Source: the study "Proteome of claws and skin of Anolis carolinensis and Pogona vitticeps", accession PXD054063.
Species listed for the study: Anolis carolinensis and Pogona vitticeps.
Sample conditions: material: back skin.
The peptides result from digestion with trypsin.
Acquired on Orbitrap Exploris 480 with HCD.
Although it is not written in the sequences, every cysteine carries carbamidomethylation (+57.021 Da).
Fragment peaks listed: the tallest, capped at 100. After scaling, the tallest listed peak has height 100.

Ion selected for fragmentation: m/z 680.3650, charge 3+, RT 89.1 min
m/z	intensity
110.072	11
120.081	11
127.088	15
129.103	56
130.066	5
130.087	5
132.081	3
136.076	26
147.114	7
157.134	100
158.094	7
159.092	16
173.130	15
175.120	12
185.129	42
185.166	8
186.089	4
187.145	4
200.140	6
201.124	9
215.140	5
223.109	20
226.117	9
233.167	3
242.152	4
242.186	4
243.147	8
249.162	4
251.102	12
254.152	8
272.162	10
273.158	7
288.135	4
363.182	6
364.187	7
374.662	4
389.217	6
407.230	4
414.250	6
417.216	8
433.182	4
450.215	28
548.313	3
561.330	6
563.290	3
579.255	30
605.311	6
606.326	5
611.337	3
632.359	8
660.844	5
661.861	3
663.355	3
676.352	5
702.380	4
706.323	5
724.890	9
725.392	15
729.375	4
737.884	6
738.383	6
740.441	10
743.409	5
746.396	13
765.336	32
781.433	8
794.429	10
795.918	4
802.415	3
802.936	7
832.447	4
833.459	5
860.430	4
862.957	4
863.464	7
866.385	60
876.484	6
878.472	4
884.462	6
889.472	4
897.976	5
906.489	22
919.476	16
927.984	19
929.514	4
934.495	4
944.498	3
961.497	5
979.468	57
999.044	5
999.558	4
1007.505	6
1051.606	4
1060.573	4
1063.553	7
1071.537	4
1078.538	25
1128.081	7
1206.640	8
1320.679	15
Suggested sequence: ALSYIK(carb)NKVLTWESGMR
Assignment confidence: 90%
Modifications: carbamylation on K6
Calculated mass: 2038.0670 Da
Precursor mass error: +3.0 ppm
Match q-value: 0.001
From protein: Collagen alpha-1(XII) chain isoform X1 (COL12A1, A0ABM5GDJ7)
Location: 2410-2426
Organism: Pogona vitticeps
Measured neutral mass: 2038.073 Da
Order taken from the database: A1-L2, G15-M16
Annotation:
a2	157.134
y7	866.385
y8	979.468
b2	185.129
y6	765.336
y5	579.255
y4	450.215
immonium Y	136.076
y9	1078.538
int. SY-CO	223.109
y15++	927.984
y15-NH3++	919.476
immonium W	159.092
y11	1320.679
int. LS-CO	173.130
y12++	746.396
y1	175.120
int. SY	251.102
b3	272.162
y13-NH3++	794.429
int. LS	201.124
y10	1206.640
b3-H2O	254.152
b4-H2O	417.216
int. NK	243.147
y13++	802.936
y1-NH3	158.094
int. LSY	364.187
int. K(carb)NK	414.250
y12-NH3++ isotope	738.383
y14++	884.462
y3	363.182
y12-NH3++	737.884
y11++	660.844
int. LT	215.140
b7	833.459
y6-NH3++	374.662
int. LT-CO	187.145
y4-NH3	433.182
b6-NH3	702.380
int. TW	288.135
b5	548.313